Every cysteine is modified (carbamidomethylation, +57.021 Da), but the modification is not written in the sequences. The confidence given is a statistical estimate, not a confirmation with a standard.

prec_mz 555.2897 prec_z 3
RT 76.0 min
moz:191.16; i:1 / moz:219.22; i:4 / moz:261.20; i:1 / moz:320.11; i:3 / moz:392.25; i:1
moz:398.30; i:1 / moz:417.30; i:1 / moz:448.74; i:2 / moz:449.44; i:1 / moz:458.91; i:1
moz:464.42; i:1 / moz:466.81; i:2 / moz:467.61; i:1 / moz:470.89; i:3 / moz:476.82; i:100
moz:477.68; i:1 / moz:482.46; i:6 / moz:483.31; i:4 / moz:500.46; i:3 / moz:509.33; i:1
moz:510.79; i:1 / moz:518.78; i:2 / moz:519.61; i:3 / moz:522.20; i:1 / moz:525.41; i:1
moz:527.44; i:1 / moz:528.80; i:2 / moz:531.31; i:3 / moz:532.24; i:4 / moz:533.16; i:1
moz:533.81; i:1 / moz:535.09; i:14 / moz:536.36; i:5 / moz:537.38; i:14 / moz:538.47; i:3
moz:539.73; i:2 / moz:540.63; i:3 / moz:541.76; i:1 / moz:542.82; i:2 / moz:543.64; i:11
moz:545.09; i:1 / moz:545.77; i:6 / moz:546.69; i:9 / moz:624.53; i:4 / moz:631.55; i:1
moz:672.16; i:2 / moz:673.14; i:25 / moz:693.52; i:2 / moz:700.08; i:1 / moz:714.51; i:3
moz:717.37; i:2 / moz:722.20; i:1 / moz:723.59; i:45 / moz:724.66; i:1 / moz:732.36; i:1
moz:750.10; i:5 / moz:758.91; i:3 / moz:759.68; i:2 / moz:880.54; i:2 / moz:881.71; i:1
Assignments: {"y9^2": 531.31, "y10^2 +W": 624.53, "y11^2 +P": 673.14, "y12^2 +T": 723.59, "y13^2 +A": 758.91, "b2 +FA": 219.22, "b3 +T": 320.11, "y12-H2O^3": 476.82}
Candidate: FATPWEVTTNLHNK[Label:13C(6)]
Reliability: 99%
Modified residues: a heavy SILAC label on K14; Precursor mass error: +0.7 ppm; Explained intensity: 56%; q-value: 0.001; Protein's organism: Saccharomyces cerevisiae; Neutral mass: 1662.847 Da

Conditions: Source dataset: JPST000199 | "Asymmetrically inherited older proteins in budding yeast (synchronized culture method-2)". Organism: Saccharomyces cerevisiae. Sample details: run type: fraction series; material: mother cells; time: one synchronized cell cycle from virgin G1 cells; fraction: 15. The digesting enzyme was trypsin. Note that the instrument was LTQ Orbitrap. MS2 resolution: low (0.5 m/z tolerance).